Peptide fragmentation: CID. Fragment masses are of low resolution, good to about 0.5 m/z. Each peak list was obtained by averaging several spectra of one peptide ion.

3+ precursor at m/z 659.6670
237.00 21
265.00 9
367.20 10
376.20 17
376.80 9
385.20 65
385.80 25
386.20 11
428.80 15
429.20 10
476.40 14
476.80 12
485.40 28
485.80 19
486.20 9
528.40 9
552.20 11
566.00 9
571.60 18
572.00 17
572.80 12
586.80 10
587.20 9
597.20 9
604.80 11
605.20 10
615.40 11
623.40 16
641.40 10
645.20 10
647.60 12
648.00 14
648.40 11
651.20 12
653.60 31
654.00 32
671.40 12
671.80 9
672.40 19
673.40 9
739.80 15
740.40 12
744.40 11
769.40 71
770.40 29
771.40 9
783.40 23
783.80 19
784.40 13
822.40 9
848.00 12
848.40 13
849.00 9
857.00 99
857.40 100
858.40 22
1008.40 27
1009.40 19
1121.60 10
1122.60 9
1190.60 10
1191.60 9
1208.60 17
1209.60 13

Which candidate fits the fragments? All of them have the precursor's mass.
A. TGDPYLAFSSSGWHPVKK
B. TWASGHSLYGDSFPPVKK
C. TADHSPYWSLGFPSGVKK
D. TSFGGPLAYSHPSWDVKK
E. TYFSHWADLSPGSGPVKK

Answer: E
Matched b and y ions stand at 1 for A, 0 for B, 2 for C, 2 for D and 18 for E.

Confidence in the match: 0.99
Peak labels: 528.40 is y5; 615.40 is y6; 672.40 is y7; 769.40 is y8; 385.20 is y8²⁺; 428.80 is y9²⁺; 485.40 is y10²⁺; 671.40 is y13²⁺; 739.80 is y14²⁺; 783.40 is y15²⁺; 857.40 is y16²⁺; 822.40 is b6; 1008.40 is b8; 1121.60 is b9; 1208.60 is b10; 604.80 is b10²⁺; 265.00 is b2 or y5²⁺; 673.40 is y7 M+1; 770.40 is y8 M+1; 1009.40 is b8 M+1; 1209.60 is b10 M+1